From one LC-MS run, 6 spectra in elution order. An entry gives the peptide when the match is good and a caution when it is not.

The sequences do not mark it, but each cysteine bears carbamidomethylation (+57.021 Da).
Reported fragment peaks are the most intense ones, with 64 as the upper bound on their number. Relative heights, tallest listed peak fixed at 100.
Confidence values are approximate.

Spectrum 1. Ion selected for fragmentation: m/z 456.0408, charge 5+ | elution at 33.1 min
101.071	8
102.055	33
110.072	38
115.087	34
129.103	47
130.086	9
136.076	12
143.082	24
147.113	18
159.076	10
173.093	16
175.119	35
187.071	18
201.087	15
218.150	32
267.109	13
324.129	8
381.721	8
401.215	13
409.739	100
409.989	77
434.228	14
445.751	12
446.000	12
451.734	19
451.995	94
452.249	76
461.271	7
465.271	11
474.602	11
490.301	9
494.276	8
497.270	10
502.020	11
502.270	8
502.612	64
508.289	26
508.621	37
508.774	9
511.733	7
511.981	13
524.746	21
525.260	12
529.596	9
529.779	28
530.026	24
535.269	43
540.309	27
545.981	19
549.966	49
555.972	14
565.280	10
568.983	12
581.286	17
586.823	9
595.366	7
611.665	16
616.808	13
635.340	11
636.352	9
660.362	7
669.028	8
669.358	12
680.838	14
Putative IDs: {"AAETAEAAKNKTAETAEVTKNK": "90%"}
Calculated mass: 2275.1656 Da; Mass error: +0.9 ppm; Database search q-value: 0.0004; Observed mass: 2275.168 Da
Peak assignments:
102.055	imm(E)
115.087	a2
129.103	y1-H2O
130.086	y1-NH3
143.082	b2
147.113	y1
445.751	y8 2+
490.301	y4
611.665	y17 3+
635.340	y18 3+
660.362	y12 2+
669.028	y19 3+
669.358	y19 3+ iso1

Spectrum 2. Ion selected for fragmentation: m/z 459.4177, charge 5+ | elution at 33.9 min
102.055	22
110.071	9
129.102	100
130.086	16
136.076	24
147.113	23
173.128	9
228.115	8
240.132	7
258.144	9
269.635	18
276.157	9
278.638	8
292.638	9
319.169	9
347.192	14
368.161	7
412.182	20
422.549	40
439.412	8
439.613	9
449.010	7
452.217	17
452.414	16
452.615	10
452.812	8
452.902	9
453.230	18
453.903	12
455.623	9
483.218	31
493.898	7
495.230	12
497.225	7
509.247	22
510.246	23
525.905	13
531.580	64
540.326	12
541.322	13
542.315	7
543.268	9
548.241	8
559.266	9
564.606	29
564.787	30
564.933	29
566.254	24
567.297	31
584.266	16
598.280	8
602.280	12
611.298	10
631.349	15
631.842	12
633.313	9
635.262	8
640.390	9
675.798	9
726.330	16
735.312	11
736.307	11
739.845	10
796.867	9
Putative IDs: {"EGKDATVNKM(+15.99)GEYKDYTAEK": "99%"}
Calculated mass: 2292.0580 Da; Mass error: -2.6 ppm; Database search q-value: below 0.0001; Observed mass: 2292.052 Da
Peak assignments:
102.055	a1
129.102	y1-H2O
130.086	y1-NH3
136.076	imm(Y)
147.113	y1
258.144	y2-H2O
276.157	y2
292.638	b6-H2O 2+
347.192	y3
412.182	b4-H2O
483.218	b5-H2O
509.247	y8 2+
531.580	y13 3+
564.606	y14 3+
584.266	b6-H2O
598.280	y15 3+
602.280	b6
611.298	y5
675.798	y11 2+
726.330	y6
739.845	y12 2+
796.867	y13 2+

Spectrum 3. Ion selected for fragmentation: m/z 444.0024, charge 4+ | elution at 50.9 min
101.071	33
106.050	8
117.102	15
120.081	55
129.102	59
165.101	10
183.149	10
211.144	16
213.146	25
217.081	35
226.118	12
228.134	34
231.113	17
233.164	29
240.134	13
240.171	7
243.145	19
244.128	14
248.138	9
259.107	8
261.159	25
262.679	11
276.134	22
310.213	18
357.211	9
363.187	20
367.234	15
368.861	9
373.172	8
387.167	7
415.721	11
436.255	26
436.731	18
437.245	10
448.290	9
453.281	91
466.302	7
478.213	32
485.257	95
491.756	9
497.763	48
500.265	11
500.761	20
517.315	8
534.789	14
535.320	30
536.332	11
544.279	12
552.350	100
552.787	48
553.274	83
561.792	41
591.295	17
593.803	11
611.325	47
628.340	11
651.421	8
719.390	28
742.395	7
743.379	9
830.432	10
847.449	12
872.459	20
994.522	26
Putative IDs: {"KVQPVVDFTVKLDER": "60%", "something unlisted": "40%"}
Observed mass: 1771.980 Da
Peak assignments:
101.071	imm(Q)
120.081	imm(F)
211.144	b2-NH3
357.211	internal KLD
436.255	b4-NH3
453.281	b4
535.320	b5-NH3
552.350	b5
552.787	y9-H2O 2+
553.274	y9-NH3 2+
561.792	y9 2+
611.325	y10 2+
651.421	b6

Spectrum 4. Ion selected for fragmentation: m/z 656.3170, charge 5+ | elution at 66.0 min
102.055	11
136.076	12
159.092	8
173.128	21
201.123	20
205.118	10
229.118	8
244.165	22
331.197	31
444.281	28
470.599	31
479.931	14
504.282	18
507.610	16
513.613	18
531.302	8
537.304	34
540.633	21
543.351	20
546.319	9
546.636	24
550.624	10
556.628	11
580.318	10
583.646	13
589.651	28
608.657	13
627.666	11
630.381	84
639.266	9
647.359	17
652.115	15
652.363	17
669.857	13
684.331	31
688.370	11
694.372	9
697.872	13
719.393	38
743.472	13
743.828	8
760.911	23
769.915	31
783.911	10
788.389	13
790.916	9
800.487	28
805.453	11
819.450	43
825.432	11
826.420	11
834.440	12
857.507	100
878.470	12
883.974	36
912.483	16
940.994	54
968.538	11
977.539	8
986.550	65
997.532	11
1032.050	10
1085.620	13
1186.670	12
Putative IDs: {"HASDEVYLGERDNPNWTSDTRALEAFKR": "90%"}
Calculated mass: 3276.5548 Da; Mass error: -1.9 ppm; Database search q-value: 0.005; Observed mass: 3276.549 Da
Peak assignments:
102.055	imm(E)
136.076	imm(Y)
159.092	imm(W)
537.304	y9-H2O 2+
546.319	y9 2+
639.266	b6
647.359	y11 2+
697.872	y12 2+
743.828	b13 2+
788.389	y20 3+
790.916	y13 2+
Likely also present: LRSPDDERKQIVTVEGGLSVISPK, charge 4, m/z 656.61; its peaks: y2 244.165, y3 331.197, y4 444.281, y5 543.351, y6 630.381, b6 684.331, y8 800.487, y9 857.507, y10 986.550, y11 1085.620, y12 1186.670

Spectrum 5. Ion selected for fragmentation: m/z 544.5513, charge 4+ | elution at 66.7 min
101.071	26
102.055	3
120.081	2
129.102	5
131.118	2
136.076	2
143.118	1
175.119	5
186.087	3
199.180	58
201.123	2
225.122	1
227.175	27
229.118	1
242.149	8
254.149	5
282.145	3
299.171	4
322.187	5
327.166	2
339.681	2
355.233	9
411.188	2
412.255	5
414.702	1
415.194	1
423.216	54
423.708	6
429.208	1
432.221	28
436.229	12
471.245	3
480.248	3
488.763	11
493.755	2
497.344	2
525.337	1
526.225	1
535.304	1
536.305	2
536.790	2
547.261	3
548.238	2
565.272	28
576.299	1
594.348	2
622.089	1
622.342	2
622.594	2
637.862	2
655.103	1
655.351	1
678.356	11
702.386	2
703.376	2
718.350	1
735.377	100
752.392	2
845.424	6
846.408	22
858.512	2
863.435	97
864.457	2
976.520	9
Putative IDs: {"LYGIEPVESPILSGGKPGPHK": "90%"}
Calculated mass: 2174.1736 Da; Mass error: +1.2 ppm; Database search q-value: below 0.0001; Observed mass: 2174.176 Da
Peak assignments:
102.055	imm(E)
129.102	y1-H2O
136.076	imm(Y)
535.304	y5
576.299	b5
594.348	y12 2+
637.862	y13 2+
655.351	b6-H2O
702.386	y14 2+
703.376	y7-NH3
864.457	y9
Likely also present: LLQGIENFR, charge 2, m/z 545.31; its peaks: y1 175.119, b2 227.175, y2 322.187, b3 355.233, b4 412.255, y3 436.229, b5 525.337, y4 565.272, y5 678.356, y6 735.377, y7 863.435, y8 976.520

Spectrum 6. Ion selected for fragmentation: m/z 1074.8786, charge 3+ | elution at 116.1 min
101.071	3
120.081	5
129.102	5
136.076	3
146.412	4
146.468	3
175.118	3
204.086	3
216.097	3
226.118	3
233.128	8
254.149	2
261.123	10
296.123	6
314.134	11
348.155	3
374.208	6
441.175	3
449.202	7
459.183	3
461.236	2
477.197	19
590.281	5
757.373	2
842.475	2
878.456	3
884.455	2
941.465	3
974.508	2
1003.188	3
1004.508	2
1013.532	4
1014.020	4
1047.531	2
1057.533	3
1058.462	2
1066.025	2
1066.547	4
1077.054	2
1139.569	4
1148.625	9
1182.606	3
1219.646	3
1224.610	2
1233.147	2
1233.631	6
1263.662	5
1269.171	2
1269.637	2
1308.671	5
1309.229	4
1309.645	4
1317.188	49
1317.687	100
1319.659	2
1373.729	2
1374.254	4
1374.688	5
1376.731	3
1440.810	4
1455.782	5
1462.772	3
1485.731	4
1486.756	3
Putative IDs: {"(+42.01)-SSPYLPATTDSLALATEAKDPSEAISILYR": "90%"}
Calculated mass: 3221.6344 Da; Mass error: -6.3 ppm; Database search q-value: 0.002; Observed mass: 3221.614 Da
Peak assignments:
136.076	imm(Y)
175.118	y1
296.123	b3-H2O
314.134	b3
348.155	internal SPY
374.208	internal PYL
449.202	a4
459.183	b4-H2O
461.236	internal SPYL
477.197	b4
590.281	b5
974.508	y18 2+
1148.625	y10
1182.606	y22 2+
1224.610	y23-NH3 2+
1233.147	y23 2+
1263.662	y11
1308.671	y25-NH3 2+
1317.188	y25 2+
1317.687	y25 2+ iso1
1373.729	y26 2+
1462.772	y13

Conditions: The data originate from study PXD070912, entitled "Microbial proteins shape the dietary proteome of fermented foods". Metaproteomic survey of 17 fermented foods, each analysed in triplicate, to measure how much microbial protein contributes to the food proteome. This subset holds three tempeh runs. Experimental condition: material: tempeh; extract: SDS lysate, S-Trap tryptic peptides. The digest was prepared with trypsin. These are HCD spectra acquired on Orbitrap Exploris 480.